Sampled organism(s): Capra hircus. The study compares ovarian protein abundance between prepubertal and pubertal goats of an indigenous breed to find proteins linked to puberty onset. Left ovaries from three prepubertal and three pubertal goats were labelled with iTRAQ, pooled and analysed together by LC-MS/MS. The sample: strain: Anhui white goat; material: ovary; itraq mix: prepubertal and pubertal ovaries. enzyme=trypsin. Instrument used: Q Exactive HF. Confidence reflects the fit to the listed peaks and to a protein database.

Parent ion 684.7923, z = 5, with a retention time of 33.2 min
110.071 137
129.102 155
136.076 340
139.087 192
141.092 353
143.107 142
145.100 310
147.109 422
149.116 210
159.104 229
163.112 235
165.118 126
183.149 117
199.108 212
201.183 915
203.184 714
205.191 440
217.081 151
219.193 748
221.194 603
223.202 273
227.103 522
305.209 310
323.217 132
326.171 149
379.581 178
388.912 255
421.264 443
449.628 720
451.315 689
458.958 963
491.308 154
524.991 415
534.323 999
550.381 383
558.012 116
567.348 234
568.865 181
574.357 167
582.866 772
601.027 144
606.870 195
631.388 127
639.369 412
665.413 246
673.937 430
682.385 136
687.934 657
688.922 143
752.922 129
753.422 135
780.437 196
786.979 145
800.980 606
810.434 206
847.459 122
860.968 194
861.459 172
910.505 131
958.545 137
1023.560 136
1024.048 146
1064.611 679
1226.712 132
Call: (itraq8)-RSPSK(itraq8)PLPEVTDEYK(itraq8)N(deam)DVK(itraq8)
Match confidence: 0.99
Molecular formula: C124[13C]28H251N37[15N]4O46; Monoisotopic mass: 3418.9383 Da; Share of listed intensity explained: 50%; Bond coverage: 14 of 18; Precursor neutral mass: 3418.925 Da
Identified fragments: immonium Y 136.076, int PE-CO 199.108, int TD 217.081, int PE 227.103, whole tag 305.209, int PEV 326.171, b5^3 388.912, b6^3 421.264, y1 451.315, b7^3 458.958, b8^3 491.308, b9^3 534.323, y2 550.381, b10^3 567.348, b5-NH3^2 574.357, b5^2 582.866, b11^3 601.027, y5^2 606.870, b6^2 631.388, b12^3 639.369, y3 665.413, b13^3 682.385, b7^2 687.934, y7^2 752.922, y7^2+i 753.422, y4 780.437, b9^2 800.980, y8^2 810.434, y9^2 860.968, b12^2 958.545